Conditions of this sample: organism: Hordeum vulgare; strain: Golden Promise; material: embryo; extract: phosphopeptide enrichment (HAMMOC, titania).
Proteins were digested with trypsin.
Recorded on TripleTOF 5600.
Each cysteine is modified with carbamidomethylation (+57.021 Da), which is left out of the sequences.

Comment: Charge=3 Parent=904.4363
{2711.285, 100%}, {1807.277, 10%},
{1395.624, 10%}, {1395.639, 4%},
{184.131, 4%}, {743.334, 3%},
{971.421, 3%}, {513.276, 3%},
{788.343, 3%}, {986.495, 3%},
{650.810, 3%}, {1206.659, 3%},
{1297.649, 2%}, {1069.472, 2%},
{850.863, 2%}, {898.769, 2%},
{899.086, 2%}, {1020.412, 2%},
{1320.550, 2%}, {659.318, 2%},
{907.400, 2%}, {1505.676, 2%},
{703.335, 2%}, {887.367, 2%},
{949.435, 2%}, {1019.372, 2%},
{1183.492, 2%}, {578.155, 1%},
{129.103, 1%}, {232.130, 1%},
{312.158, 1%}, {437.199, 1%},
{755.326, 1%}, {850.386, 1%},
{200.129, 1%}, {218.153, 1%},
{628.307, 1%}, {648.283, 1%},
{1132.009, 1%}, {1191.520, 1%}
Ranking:
- AIRGDDDYYGGHGQGHNQPAAVTLAK (90%)
Modified residues: none
Formula: C116H175N37O39
Calculated mass: 2710.2848 Da
Explained intensity: 66%
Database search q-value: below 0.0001
Observed mass: 2710.287 Da
Order not fixed by the main ion series: A1-D5, G13-Q14, G15-N17, P19-L24, A25-K26
Identified fragments: 218.153 = y2, 1206.659 = y12, 513.276 = b5, 628.307 = b6, 743.334 = b7, 1069.472 = b9, 1183.492 = b11, 1320.550 = b12, 907.400 = b17^2, 971.421 = b18^2, 129.103 = y1-H2O, 1132.009 = b22-NH3^2, 898.769 = prec-NH3^3, 2711.285 = prec